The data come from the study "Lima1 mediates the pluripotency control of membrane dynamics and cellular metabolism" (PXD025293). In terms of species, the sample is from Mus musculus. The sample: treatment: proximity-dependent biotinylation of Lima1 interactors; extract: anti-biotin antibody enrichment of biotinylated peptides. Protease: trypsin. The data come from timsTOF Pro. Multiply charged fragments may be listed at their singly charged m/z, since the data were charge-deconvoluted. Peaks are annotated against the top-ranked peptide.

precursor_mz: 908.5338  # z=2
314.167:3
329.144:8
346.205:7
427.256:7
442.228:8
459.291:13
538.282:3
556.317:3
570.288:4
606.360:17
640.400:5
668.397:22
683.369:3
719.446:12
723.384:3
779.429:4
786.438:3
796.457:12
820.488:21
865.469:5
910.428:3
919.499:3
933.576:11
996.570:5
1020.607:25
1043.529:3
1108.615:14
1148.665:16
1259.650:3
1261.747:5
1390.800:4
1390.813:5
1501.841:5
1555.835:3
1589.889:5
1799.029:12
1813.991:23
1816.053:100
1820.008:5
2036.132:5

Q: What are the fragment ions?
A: 329.144 (int. AEQ) | 346.205 (y3) | 427.256 (b4) | 442.228 (int. LAEQ) | 459.291 (y4) | 538.282 (b5-NH3) | 606.360 (y5) | 640.400 (a6) | 668.397 (b6) | 719.446 (y6) | 779.429 (b7-NH3) | 786.438 (y14-H2O^2) | 796.457 (b7) | 820.488 (y7) | 865.469 (b8-H2O) | 933.576 (y8) | 996.570 (b9) | 1020.607 (y9) | 1148.665 (y10) | 1261.747 (y11) | 1589.889 (y14) | 1816.053 (precursor)

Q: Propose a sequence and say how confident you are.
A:
1) LLAEQLQSLTLFLQAK, firm, 99%